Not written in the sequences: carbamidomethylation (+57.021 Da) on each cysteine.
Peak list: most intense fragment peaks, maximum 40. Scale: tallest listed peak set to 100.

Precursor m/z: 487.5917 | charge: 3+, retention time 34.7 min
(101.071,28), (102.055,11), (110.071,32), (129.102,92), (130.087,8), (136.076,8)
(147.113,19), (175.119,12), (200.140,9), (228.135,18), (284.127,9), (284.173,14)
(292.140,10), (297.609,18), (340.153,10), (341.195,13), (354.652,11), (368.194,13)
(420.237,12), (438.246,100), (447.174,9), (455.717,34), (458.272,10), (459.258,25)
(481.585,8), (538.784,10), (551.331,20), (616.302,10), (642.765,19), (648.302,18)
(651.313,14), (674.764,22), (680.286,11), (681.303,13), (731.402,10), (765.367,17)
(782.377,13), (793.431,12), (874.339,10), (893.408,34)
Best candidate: QGAKPGEGGQLPGHK
Certainty: confident
Modifications: none
Elemental formula: C62H101N21O20
Calculated monoisotopic mass: 1459.7532 Da
Share of listed intensity explained: 67%
Backbone bonds with an ion: 8 of 14
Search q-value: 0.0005
Specificity: one end was not made by the enzyme
Order taken from the database: Q1-K4, P5-E7
Peak identities:
y1 147.113
y2 284.173
y3 341.195
y4 438.246
y5 551.331
y8 793.431
y11^2 538.784
b9 782.377
b10^2 455.717
y1-H2O 129.102
y1-NH3 130.087
y4-H2O 420.237
b4-NH3 368.194
b7-NH3 651.313
b10-NH3 893.408
a1 101.071
p-H2O^3 481.585
AK internal 200.140
PGE internal 284.127
PGH internal 292.140
E immonium 102.055
H immonium 110.071

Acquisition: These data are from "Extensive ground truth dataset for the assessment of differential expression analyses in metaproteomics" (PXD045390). The proteins were cleaved with trypsin. Acquisition: HCD on Orbitrap Exploris 480.